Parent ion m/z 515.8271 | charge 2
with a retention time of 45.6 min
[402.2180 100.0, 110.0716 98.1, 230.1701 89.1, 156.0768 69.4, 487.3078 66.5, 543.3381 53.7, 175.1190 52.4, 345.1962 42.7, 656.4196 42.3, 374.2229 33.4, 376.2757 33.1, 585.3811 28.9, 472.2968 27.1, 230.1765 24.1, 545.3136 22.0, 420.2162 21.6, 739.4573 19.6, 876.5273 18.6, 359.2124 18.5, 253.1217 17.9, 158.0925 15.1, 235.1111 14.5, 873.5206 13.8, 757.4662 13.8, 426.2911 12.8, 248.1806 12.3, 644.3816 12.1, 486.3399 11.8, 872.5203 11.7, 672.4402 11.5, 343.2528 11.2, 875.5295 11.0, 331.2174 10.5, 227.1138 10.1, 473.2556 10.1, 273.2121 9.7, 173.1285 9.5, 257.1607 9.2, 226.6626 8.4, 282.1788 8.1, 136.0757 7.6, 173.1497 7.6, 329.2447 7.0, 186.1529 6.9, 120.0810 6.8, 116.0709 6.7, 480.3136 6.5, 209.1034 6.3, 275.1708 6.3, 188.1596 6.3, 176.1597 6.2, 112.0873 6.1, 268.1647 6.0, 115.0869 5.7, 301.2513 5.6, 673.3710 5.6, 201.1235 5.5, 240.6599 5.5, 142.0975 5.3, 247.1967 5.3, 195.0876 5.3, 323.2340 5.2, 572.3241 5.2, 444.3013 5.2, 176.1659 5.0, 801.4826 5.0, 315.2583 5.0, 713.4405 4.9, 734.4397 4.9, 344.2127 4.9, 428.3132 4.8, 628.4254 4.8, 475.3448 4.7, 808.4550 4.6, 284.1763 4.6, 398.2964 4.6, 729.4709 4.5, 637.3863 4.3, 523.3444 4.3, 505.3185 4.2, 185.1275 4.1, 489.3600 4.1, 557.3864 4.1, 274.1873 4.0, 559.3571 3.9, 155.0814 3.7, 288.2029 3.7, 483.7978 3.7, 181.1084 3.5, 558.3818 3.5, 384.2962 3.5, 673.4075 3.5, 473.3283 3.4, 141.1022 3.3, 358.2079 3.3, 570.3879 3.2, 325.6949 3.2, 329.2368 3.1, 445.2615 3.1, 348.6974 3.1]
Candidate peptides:
- [TMT6plex]-ELIATVR (good)
Monoisotopic mass: 1029.6385 Da; Mass error: +1.1 ppm; Source protein: Flotillin-2 (FLOT2, Q14254); Protein's organism: Homo sapiens; Order not shown by the fragments: none
Peak identities:
immonium R-NH3 112.09
y1-NH3 158.09
y1 175.12
tag ion 230.17
y2-NH3 257.16
y2 274.19
a1 331.22
y3-NH3 358.21
b1 359.21
a2 444.30
b2 472.30
a3 557.39
y5 559.36
b3 585.38
a4 628.43
b4 656.42
y6 672.44
a5 729.47
b5-H2O 739.46
b5 757.47

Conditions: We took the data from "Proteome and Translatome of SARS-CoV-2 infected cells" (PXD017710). Derived from Homo sapiens. Experimental condition: run type: fraction series; material: cells; fraction: 4. For digestion, trypsin was used. Acquisition details: instrument Q Exactive HF, fragmentation HCD.